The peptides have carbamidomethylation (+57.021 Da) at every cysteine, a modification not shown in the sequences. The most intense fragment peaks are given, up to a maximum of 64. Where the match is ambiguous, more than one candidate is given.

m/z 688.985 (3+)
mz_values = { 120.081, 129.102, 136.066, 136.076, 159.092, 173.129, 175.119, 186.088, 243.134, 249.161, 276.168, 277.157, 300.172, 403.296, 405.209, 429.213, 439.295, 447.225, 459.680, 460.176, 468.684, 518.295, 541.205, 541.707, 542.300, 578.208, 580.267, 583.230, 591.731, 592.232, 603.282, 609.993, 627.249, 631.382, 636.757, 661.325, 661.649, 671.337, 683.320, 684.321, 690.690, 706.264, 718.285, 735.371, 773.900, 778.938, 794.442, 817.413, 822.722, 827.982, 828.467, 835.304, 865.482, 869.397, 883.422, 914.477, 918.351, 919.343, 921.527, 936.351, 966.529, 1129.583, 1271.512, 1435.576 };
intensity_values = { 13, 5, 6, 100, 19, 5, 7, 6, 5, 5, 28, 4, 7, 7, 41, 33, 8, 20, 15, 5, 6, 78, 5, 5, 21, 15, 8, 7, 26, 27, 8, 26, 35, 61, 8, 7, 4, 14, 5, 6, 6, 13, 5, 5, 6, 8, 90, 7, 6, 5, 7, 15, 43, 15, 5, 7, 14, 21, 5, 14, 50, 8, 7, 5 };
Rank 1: NAMNM(ox)QETYTAYLIETR [60%]; or NAM(ox)NMQETYTAYLIETR [35%]
The doubt is over which residue is modified.
Protein match: Sorting nexin-4 (SNX4, O95219)
Protein positions: 72-88
Species: Homo sapiens
Fragment ions (top candidate): 175.119: y1; 276.168: y2; 405.209: y3; 518.295: y4; 631.382: y5; 794.442: y6; 865.482: y7; 966.529: y8; 1129.583: y9; 186.088: b2; 578.208: b5; 706.264: b6; 835.304: b7; 936.351: b8; 1271.512: b11; 671.337: y11-H2O²⁺; 735.371: y12-H2O²⁺; 918.351: b8-H2O; 919.343: b8-NH3; 683.320: precursor-NH3³⁺; 243.134: IE internal; 249.161: YL-CO internal; 277.157: YL internal; 136.076: imm Y

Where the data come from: Source species: Homo sapiens. Enzymatic digestion was performed using trypsin. Fragmentation technique: HCD.